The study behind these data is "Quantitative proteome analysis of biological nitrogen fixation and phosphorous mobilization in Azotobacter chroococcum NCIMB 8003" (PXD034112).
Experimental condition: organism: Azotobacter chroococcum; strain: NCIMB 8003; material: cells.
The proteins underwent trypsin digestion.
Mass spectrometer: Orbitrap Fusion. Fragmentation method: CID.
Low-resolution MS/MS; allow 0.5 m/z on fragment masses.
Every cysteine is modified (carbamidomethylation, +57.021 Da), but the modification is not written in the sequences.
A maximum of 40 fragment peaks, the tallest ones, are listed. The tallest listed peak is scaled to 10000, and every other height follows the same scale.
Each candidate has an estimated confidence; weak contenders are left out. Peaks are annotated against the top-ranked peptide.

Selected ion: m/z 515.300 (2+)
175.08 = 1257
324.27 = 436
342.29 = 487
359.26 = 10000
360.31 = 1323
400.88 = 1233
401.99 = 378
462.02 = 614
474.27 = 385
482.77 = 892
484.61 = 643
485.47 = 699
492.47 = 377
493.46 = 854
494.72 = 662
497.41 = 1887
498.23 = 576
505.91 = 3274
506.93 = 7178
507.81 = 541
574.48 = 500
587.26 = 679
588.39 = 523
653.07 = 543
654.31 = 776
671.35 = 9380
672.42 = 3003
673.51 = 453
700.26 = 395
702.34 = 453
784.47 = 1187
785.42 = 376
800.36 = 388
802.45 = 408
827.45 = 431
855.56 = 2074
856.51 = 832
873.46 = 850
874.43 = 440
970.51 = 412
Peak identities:
* 175.08 = y1
* 342.29 = y3-NH3
* 359.26 = y3
* 360.31 = y3 M+1
* 474.27 = y4
* 505.91 = precursor-H2O++
* 654.31 = b6-NH3
* 671.35 = b6
* 672.42 = b6 M+1
* 784.47 = b7
* 802.45 = y7
* 827.45 = a8
* 855.56 = b8
* 873.46 = y8
* 874.43 = y8 M+1
Proposed peptide: RAQVTDLAR
Conf.: confident
Explained intensity: 61% | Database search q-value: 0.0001 | Residues the ladder does not order: Q3-T5